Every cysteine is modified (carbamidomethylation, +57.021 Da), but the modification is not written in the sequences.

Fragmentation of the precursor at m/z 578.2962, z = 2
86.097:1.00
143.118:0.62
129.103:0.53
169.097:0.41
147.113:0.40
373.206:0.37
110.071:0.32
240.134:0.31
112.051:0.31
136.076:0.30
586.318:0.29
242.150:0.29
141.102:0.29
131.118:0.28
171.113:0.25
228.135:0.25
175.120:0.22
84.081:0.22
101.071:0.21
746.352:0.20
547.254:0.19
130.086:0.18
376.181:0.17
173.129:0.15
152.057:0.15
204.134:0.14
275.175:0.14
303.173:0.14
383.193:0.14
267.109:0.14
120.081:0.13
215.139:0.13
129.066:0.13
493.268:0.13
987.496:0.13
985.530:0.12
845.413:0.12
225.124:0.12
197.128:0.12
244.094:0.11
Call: APAAVAQGPMDK
Assignment confidence: near certain
Modifications: none
Precursor mass error: +2.1 ppm
Matched intensity: 35%
Bond coverage: 6 of 11
From protein: Small ribosomal subunit protein eS12 (rps-12, P49196)
Protein positions: 11-22
Termini: one end was not made by the enzyme
Order taken from the database: A1-P2, A6-Q7, G8-D11
Ions assigned: 84.081 [imm(K-NH3)], 101.071 [imm(Q)], 129.103 [y1-H2O], 130.086 [y1-NH3], 141.102 [a2], 147.113 [y1], 169.097 [b2], 240.134 [b3], 242.150 [int AAV], 547.254 [y5], 746.352 [y7], 845.413 [y8], 987.496 [y10]

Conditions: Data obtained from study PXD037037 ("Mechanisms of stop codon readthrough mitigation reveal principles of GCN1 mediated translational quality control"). The study covers Caenorhabditis elegans and Homo sapiens. Peptides were produced with trypsin as the protease. Instrument used: Q Exactive HF. Fragmentation used: HCD.